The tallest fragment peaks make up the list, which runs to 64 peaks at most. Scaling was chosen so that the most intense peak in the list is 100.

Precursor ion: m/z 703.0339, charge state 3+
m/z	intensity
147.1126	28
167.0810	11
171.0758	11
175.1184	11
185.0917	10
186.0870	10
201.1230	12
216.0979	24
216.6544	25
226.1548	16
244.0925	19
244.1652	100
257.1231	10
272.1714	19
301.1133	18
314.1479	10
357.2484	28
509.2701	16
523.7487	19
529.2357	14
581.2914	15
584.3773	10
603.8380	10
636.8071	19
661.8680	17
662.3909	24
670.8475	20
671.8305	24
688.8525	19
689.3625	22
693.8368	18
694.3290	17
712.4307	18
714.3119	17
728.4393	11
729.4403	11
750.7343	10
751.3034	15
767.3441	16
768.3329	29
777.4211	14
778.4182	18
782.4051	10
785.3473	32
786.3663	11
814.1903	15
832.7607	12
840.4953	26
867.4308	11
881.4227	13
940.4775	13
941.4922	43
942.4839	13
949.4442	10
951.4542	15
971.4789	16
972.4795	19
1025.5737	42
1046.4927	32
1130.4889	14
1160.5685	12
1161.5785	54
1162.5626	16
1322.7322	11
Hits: {"NTGQQGQAPSLGQQQQVLPK": 0.99}
Modifications: none
Explained intensity: 37%
Cleavages seen: 11 of 19
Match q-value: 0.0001
Observed mass: 2106.080 Da
Order taken from the database: N1-T2, G3-Q5, G6-Q7, P9-L11, G12-Q13, Q16-V17
Fragment ions:
244.1652	y2+
1025.5737	y9+
785.3473	b8+
768.3329	b8-NH3+
357.2484	y3+
147.1126	y1+
840.4953	y7+
216.0979	b2+
712.4307	y6+
661.8680	y12++
714.3119	b7+
226.1548	y2-H2O+
767.3441	b8-H2O+
529.2357	b5+
1322.7322	y12+
584.3773	y5+
314.1479	internal-GQQ
257.1231	internal-GQA

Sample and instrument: The sample under study is from Mus musculus. Sample details: strain: NRAS-mutated mouse melanoma cells; material: cultured melanoma cells; medium: HAM F-12 with 10% fetal bovine serum; extract: anti-ARAF immunoprecipitation, on-bead tryptic digest. The protease used was trypsin. Precursors were fragmented using HCD; instrument: Q Exactive HF-X.